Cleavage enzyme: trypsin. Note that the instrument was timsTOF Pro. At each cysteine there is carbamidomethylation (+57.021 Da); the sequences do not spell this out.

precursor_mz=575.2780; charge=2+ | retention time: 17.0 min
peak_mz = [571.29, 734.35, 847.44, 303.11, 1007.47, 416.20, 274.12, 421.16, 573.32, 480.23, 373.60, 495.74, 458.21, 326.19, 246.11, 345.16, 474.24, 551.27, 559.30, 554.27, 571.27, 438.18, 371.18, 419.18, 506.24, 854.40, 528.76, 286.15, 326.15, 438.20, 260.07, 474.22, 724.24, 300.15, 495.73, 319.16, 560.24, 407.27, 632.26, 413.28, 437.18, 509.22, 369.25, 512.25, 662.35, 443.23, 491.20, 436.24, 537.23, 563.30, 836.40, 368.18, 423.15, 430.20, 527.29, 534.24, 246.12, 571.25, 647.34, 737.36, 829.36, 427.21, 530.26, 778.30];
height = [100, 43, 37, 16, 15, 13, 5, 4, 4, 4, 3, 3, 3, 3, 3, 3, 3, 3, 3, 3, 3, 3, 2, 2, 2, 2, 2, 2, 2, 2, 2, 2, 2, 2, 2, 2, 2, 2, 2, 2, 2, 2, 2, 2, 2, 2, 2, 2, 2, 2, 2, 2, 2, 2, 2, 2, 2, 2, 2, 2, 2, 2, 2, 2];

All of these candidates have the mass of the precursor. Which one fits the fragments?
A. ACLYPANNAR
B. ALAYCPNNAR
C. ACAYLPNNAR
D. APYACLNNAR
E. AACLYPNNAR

E - AACLYPNNAR. b and y ion matches: 2 for A, 3 for B, 5 for C, 1 for D and 8 for E.

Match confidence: 0.99
Matched peaks:
- int. CL, 274.12
- y5++, 286.15
- b3, 303.11
- int. PNN, 326.15
- int. ACL, 345.16
- b4, 416.20
- int. CLY, 437.18
- y4, 474.24
- y8-NH3++, 495.73
- int. CLYP, 534.24
- y5-NH3, 554.27
- y5, 571.29
- y6, 734.35
- y7, 847.44
- y8, 1007.47